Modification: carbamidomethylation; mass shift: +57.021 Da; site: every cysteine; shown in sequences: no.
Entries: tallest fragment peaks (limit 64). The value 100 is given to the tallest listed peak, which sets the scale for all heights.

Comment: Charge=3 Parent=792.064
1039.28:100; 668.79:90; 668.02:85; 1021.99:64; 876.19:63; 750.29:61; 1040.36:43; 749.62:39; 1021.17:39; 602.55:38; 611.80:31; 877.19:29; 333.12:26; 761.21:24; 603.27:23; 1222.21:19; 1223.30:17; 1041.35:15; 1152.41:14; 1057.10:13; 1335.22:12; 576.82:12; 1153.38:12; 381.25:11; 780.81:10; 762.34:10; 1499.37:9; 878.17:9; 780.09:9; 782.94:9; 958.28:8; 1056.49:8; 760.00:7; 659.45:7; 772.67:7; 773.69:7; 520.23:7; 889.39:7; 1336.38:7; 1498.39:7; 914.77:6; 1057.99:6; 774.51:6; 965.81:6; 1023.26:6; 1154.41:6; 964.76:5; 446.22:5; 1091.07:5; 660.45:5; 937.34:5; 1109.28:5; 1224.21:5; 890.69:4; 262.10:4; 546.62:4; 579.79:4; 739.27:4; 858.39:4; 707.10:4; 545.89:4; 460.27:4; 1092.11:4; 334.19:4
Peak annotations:
- y2, 262.10
- y3, 333.12
- y7++, 381.25
- y4, 446.22
- y9++, 520.23
- y10++, 576.82
- b10-H2O++, 602.55
- b10++, 611.80
- b11++, 668.79
- b12++, 749.62
- y13++, 750.29
- y7, 761.21
- y7 13C, 762.34
- y8, 876.19
- y8 13C, 877.19
- y15++, 889.39
- b16++, 964.76
- b17++, 1021.99
- y9, 1039.28
- y9 13C, 1040.36
- b18++, 1057.10
- b9, 1109.28
- y10, 1152.41
- y10 13C, 1153.38
- b10, 1222.21
- b10 13C, 1223.30
- b12, 1498.39
- y13, 1499.37
Plausible peptides: {"QQNLLYDFSLIYDPM[Oxidation]AIASR": "99%"}
Mods: oxidation on M15; Chemical formula: C107H164N26O33S; Theoretical neutral mass: 2373.1675 Da; Backbone bonds with an ion: 10 of 19; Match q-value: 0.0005; Neutral mass: 2373.170 Da; Residues the ladder does not order: Q1-L5, Y6-D7, F8-S9, P14-A16, S19-R20

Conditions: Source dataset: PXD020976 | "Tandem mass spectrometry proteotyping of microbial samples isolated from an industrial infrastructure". Cell pellets lysed in LDS buffer with bead-beating, short SDS-PAGE migration, in-gel trypsin digestion, nanoLC C18 gradient, LTQ-Orbitrap XL MS/MS. The proteins underwent trypsin digestion. Fragments were measured at unit resolution, so match them within 0.5 m/z.